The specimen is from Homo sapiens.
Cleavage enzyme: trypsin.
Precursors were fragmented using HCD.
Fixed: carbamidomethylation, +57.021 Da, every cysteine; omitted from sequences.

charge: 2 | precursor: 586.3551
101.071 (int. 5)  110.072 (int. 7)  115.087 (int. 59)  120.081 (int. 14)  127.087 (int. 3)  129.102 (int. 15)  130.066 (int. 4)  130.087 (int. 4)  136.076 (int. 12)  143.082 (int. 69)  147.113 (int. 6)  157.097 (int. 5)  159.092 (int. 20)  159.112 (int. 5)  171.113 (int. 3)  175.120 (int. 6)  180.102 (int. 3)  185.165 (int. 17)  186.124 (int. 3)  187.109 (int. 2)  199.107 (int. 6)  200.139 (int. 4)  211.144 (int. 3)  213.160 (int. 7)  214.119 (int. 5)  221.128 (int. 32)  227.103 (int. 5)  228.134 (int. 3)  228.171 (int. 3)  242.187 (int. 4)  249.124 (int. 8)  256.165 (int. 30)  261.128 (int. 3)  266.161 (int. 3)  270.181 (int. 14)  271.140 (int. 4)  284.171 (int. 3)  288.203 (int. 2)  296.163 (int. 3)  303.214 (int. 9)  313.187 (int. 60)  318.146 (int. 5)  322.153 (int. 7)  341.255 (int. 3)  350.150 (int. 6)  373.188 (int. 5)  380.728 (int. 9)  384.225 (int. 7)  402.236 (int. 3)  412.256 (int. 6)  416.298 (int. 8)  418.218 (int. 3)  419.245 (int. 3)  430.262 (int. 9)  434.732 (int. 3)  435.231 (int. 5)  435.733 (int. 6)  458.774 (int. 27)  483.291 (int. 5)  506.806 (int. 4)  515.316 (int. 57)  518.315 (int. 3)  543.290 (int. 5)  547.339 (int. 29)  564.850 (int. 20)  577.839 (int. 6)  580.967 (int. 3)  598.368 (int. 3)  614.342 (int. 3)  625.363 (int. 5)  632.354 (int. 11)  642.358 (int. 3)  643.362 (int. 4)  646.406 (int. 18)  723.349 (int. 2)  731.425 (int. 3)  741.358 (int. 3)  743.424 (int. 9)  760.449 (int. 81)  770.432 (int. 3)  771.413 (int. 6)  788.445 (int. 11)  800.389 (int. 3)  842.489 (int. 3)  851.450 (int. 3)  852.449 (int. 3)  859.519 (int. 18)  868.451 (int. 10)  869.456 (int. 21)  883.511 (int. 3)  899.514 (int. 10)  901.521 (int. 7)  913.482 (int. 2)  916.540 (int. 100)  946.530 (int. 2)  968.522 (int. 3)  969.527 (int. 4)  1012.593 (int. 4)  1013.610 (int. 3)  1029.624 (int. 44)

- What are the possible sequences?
  (carb)-VLGVNVMLRK
Posterior probability: 0.99
Alternatives: -

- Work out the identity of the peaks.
  y1 147.113, y2 303.214, y3 416.298, y4 547.339, y5 646.406, y6 760.449, y6^2+ 380.728, y7 859.519, y7^2+ 430.262, y8 916.540, y8^2+ 458.774, y9 1029.624, y9^2+ 515.316, b1 143.082, b2 256.165, b3 313.187, b4 412.256, b6 625.363, y1-H2O 129.102, y1-NH3 130.087, y6-NH3 743.424, y7-NH3 842.489, y8-NH3 899.514, y9-NH3 1012.593, y9-NH3^2+ 506.806, a1 115.087, a2 228.171, precursor-NH3^2+ 577.839, int GV 157.097, int LG 171.113, int VN-CO 186.124, int VN 214.119, int LGV 270.181, int GVN 271.140, int LGVN 384.225

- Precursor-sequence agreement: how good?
  From the calculated m/z, 586.3526, an error of +4.2 ppm follows.

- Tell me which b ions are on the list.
  b1, b2, b3, b4 and b6.

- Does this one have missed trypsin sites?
  The count is 1, after R9.

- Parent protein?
  Cellular retinoic acid-binding protein 2 (CRABP2, P29373), residues 22 to 31.